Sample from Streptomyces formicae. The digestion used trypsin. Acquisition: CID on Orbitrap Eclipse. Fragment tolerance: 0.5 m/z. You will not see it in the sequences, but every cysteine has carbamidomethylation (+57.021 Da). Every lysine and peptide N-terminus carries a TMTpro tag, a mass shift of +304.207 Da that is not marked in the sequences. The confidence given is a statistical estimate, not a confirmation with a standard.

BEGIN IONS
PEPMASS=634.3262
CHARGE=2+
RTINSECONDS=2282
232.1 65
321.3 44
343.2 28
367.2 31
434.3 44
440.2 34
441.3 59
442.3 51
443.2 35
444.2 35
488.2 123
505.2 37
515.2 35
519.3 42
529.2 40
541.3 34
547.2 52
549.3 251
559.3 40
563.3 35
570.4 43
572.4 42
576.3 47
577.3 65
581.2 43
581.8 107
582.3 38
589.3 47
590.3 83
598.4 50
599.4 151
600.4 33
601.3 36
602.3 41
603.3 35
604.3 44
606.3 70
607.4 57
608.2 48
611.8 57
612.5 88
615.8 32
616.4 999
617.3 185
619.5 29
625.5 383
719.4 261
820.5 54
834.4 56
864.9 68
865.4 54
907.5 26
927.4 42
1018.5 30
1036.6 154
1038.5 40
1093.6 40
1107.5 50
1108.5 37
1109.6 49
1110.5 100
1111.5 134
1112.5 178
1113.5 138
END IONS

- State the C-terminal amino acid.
  Arginine, symbol R.

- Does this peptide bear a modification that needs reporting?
  Nope.

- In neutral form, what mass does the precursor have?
  1266.638 Da = 2 × (m/z − 1.00728).

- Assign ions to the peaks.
  232.1 (y2) | 343.2 (y3-H2O) | 434.3 (b1) | 549.3 (b2) | 606.3 (b3) | 625.5 (parent-H2O 2+) | 719.4 (y7) | 820.5 (b5) | 834.4 (y8) | 907.5 (b6) | 1018.5 (b7-H2O) | 1036.6 (b7) | 1093.6 (b8)

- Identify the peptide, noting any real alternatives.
    EDGTLSEGR, probability 99%

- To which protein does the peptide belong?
  Gluconolactonase (KY5_7883c, A0A291QMF2), residues 213 to 221.